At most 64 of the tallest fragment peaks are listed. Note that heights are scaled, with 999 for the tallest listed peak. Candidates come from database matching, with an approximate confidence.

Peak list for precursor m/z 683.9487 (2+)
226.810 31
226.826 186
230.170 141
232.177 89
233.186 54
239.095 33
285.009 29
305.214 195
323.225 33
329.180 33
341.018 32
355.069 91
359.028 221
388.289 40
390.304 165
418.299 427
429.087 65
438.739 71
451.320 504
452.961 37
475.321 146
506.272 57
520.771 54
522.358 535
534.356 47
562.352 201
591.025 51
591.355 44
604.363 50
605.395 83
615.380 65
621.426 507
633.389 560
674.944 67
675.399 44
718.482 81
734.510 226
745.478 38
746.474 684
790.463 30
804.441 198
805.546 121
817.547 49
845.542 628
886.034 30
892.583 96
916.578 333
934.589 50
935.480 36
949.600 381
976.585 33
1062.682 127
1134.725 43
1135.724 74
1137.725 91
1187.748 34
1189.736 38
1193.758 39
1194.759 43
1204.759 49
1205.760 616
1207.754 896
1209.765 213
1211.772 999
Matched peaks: 451.320 is y1+, 522.358 is y2+, 621.426 is y3+, 734.510 is y4+, 805.546 is y5+, 892.583 is y6+, 949.600 is y7+, 418.299 is b1+, 475.321 is b2+, 562.352 is b3+, 633.389 is b4+, 746.474 is b5+, 845.542 is b6+, 916.578 is b7+, 615.380 is b4-H2O+, 390.304 is a1+, 534.356 is a3+, 605.395 is a4+, 718.482 is a5+, 817.547 is a6+, 674.944 is precursor-H2O++, 329.180 is internal-GSAI, 305.214 is tag ion
Suggested sequence: [TMTpro]-LGSAIVAK[TMTpro]
Assignment confidence: 0.99
PTMs: a TMTpro tag on the N-terminus and a TMTpro tag on K8; Precursor mass error: -0.9 ppm; Explained intensity: 54%; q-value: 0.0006

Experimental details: The digestion used trypsin. Mass spectrometer used: Orbitrap Fusion Lumos.